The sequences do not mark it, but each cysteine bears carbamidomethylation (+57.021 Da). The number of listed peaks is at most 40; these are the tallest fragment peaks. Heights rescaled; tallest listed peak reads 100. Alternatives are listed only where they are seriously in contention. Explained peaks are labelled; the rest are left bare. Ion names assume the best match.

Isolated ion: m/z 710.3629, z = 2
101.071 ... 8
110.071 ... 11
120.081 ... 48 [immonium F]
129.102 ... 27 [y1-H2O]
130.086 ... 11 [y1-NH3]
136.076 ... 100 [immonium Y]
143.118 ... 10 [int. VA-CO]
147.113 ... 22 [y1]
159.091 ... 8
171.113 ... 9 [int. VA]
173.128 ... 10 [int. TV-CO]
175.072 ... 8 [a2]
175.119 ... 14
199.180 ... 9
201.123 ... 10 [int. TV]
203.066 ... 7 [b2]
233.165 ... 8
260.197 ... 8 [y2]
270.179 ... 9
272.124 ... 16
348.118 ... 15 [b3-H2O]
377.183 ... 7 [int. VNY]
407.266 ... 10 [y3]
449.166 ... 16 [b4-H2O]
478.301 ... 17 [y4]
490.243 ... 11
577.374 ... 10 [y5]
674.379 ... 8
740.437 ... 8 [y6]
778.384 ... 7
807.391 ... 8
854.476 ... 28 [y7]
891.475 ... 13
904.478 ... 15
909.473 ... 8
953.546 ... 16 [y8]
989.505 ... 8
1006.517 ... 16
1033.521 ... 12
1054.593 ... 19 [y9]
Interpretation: DSYTVNYVAFIK
Confidence: 0.99
Modifications: none; Molecular formula: C67H98N14O20; Monoisotopic mass: 1418.7082 Da; Mass error: +2.2 ppm; Intensity explained: 69%; Bonds covered: 10 of 11; Observed mass: 1418.711 Da; Residues whose order the peaks leave open: D1-S2

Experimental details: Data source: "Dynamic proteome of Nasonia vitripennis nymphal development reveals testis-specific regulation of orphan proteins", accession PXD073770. The sample under study is from Nasonia vitripennis. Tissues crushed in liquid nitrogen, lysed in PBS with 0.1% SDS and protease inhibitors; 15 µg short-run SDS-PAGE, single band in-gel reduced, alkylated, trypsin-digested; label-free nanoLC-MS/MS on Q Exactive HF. Protein cleavage by trypsin. The data come from Q Exactive HF.